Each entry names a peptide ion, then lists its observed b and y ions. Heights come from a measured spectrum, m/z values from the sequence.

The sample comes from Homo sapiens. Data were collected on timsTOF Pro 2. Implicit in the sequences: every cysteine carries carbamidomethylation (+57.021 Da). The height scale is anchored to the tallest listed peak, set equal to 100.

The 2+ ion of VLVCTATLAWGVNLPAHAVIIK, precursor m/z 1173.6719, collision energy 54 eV
260.197 28 y2
312.228 34 b3
373.281 11 y3
472.259 11 b4
472.349 62 y4
543.386 53 y5
644.344 12 b6
680.445 27 y6
745.391 13 b7
848.535 12 y8
858.475 43 b8
929.512 76 b9
961.619 55 y9
1075.662 48 y10
1115.592 27 b10
1172.613 32 b11
1174.731 30 y11
1231.752 100 y12
1271.682 32 b12
1417.831 37 y13
1488.869 11 y14
1498.809 97 b14
1601.953 12 y15

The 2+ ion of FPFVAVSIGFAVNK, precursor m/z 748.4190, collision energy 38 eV
245.128 100 b2
261.156 95 y2
360.224 29 y3
431.261 45 y4
491.265 33 b4
562.302 57 b5
578.330 71 y5
635.351 51 y6
661.371 29 b6
748.403 29 b7
748.435 14 y7
835.467 59 y8
918.508 13 b9
934.536 13 y9
1005.573 41 y10
1104.641 26 y11
1251.710 76 y12
1348.762 38 y13

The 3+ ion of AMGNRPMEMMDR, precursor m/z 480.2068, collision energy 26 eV
421.186 15 y3
533.236 44 y8++
552.227 45 y4
590.257 21 y9++
618.768 100 y10++
681.269 21 y5
684.288 26 y11++
909.363 8 y7

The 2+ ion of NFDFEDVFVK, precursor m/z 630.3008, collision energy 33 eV
246.181 100 y2
377.146 39 b3
393.250 83 y3
492.318 62 y4
607.345 81 y5
736.388 86 y6
768.284 19 b6
883.456 84 y7
998.483 69 y8
1145.551 97 y9

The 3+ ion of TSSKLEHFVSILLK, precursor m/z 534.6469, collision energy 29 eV
260.197 65 y2
373.281 29 y3
392.203 40 b7++
465.738 32 b8++
515.272 35 b9++
543.321 100 y9++
558.788 88 b10++
573.397 55 y5
599.863 68 y10++
646.341 29 b6
672.465 13 y6
707.427 15 y12++
783.400 31 b7
956.593 48 y8
1029.536 61 b9
1085.635 33 y9

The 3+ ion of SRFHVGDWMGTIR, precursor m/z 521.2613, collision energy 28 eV
400.196 100 b7++
446.272 44 y4
493.236 20 b8++
517.758 32 y9++
528.268 52 b4
577.313 41 y5
627.336 8 b5
694.332 22 b12++
763.392 37 y6
799.385 75 b7
935.440 33 y8
985.464 8 b8
1034.509 21 y9
1173.526 9 b10

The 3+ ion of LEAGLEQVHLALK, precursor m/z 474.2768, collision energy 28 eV
243.134 41 b2
331.234 32 y3
371.193 60 b4
469.277 100 y8++
581.377 16 y5
589.848 69 y11++
680.445 59 y6
808.504 67 y7
937.547 59 y8
1050.631 87 y9
1107.652 15 y10

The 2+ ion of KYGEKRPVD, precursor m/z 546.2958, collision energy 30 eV
292.166 100 b2
478.230 46 b4
486.267 27 y4
606.325 67 b5
614.362 87 y5
743.405 36 y6
800.426 100 y7
963.489 12 y8

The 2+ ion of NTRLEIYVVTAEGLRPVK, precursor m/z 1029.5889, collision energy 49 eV
372.199 16 b3
614.326 45 b5
669.441 42 y6
727.410 100 b6
1331.768 56 y12

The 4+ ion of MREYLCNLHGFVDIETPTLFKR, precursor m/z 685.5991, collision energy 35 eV
303.214 38 y2
381.237 75 y6++
431.761 34 y7++
450.282 12 y3
563.366 16 y4
637.792 13 b10++
664.414 87 y5
693.339 14 b5
711.326 23 b11++
760.860 100 b12++
761.467 22 y6
818.374 66 b13++
853.370 12 b6
874.916 14 b14++
939.437 25 b15++
991.557 49 y8
1104.641 33 y9
1217.555 11 b9
1635.741 28 b13

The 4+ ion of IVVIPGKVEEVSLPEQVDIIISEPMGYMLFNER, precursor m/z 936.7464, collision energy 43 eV
312.228 34 b3
418.204 14 y3
425.312 65 b4
565.273 65 y4
582.355 86 b11++
625.871 62 b12++
629.291 100 y10++
809.397 15 y6
1029.482 88 y8
1163.703 43 b11
1191.079 43 y20++
1250.735 15 b12
1257.575 78 y10
1363.820 14 b13